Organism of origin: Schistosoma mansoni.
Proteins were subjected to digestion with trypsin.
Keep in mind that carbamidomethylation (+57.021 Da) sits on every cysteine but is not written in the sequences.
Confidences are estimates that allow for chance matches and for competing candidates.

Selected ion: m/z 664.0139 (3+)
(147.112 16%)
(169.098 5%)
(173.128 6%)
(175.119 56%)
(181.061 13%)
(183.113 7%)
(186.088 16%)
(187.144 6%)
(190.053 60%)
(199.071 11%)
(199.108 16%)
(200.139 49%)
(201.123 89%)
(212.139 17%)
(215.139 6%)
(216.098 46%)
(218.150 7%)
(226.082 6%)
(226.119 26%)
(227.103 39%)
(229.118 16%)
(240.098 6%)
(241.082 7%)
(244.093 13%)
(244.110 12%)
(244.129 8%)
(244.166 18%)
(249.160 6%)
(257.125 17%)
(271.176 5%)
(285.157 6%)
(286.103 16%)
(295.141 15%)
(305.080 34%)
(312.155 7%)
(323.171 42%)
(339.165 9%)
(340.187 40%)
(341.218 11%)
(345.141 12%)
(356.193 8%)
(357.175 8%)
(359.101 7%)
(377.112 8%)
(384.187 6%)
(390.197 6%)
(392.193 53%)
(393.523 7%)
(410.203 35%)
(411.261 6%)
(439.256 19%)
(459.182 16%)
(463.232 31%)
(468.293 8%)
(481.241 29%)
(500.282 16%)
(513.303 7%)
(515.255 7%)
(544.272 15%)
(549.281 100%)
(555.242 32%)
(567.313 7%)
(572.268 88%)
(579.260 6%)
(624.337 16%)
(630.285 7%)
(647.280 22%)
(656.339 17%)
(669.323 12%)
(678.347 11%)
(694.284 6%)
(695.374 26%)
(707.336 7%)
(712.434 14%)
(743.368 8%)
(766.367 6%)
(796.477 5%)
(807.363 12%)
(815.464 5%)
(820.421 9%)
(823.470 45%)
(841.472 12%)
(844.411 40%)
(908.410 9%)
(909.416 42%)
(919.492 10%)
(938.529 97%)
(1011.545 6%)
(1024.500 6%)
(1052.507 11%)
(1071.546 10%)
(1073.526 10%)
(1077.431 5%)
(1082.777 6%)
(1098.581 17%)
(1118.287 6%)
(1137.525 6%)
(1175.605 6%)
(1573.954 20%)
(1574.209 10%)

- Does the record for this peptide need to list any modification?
  None to report.

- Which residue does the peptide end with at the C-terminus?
  Proline [P].

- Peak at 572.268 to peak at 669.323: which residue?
  Delta = 97.055; match: proline (P) (residue mass 97.053).

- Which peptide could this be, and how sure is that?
  SQENLPPQSAPELVGQAKP
Probability: 0.99
Other contenders: none found

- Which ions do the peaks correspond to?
  199.07 b2-NH3; 216.10 b2; 244.17 y2; 257.13 int. GQA; 285.16 int. VGQ; 323.17 int. PPQ; 339.17 int. ENL-H2O; 340.19 int. PEL; 345.14 b3; 356.19 int. VGQA; 357.18 int. ENL; 384.19 int. PQSA; 410.20 int. PPQS; 439.26 int. PELV; 459.18 b4; 481.24 int. PPQSA; 500.28 y5; 544.27 a5; 555.24 b5-NH3; 572.27 b5; 624.34 int. PELVGQ; 669.32 b6; 712.43 y7; 766.37 b7; 823.47 y8-H2O; 841.47 y8; 938.53 y9; 1024.50 a10; 1052.51 b10